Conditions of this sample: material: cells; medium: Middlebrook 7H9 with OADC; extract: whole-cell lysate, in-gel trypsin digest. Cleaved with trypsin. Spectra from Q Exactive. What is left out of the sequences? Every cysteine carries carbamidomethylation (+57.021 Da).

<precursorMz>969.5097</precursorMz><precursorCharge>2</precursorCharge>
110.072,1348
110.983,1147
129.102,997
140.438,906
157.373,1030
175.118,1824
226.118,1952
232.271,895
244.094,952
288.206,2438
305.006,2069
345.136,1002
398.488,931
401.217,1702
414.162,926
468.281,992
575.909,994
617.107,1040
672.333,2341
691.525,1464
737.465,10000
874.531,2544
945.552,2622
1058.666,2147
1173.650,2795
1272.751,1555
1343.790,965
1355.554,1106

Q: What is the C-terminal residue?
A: Arginine, written R.

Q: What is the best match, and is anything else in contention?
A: TDQSYAVDIAHPPAALLR (secure)

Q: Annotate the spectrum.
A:
y1: 175.118
y2: 288.206
y7: 737.465
y8: 874.531
y9: 945.552
y10: 1058.666
y12: 1272.751
y13: 1343.790
b3: 345.136
b4-H2O: 414.162
DQ internal: 244.094
Imm-H: 110.072

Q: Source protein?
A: Uncharacterized protein (CAB90_00665, A0A2I7W3Y9), residues 31 to 48; the same sequence is also encoded elsewhere (other genes: 3).